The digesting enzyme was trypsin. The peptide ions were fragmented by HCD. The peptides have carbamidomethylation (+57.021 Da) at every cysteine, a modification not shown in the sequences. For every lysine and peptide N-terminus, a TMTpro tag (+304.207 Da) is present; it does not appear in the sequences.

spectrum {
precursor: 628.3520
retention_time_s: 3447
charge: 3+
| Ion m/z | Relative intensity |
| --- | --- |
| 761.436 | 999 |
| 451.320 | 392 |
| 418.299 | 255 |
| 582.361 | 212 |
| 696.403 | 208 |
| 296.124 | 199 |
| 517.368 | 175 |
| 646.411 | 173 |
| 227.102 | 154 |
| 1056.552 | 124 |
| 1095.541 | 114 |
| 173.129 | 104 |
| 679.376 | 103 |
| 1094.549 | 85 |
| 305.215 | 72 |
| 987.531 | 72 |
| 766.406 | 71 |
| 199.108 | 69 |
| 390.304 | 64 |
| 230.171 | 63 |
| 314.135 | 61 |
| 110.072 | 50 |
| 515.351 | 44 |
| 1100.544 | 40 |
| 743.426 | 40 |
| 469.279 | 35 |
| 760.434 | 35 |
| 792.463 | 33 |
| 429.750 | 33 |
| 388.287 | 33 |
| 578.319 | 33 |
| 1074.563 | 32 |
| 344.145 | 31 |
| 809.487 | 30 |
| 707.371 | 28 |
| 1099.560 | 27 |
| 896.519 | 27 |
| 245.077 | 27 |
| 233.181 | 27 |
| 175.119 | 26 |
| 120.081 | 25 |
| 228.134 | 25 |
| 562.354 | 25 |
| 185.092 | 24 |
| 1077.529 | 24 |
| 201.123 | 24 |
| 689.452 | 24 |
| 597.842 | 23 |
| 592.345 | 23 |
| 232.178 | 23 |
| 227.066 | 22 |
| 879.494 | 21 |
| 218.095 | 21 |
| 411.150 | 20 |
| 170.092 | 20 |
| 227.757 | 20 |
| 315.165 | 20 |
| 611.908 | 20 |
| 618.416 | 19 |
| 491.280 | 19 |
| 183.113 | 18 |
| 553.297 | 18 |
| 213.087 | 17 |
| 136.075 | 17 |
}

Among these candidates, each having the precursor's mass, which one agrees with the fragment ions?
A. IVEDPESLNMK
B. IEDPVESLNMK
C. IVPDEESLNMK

Answer: A

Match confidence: 0.99
Annotation: y1 451.320 | y2 582.361 | y3 696.403 | y4 809.487 | y5 896.519 | b1 418.299 | b2 517.368 | b3 646.411 | b4 761.436 | b6 987.531 | b7 1074.563 | y3-NH3 679.376 | y4-NH3 792.463 | y5-NH3 879.494 | y7-NH3²⁺ 553.297 | b4-H2O 743.426 | b7-H2O 1056.552 | a1 390.304 | a3 618.416 | SL-CO internal 173.129 | SL-H2O internal 183.113 | DP-CO internal 185.092 | PE-CO internal 199.108 | SL internal 201.123 | DP internal 213.087 | ED-H2O internal 227.066 | PE internal 227.102 | LN internal 228.134 | ED internal 245.077 | PES-H2O internal 296.124 | PES internal 314.135 | SLN internal 315.165 | VED internal 344.145 | cleaved tag 305.215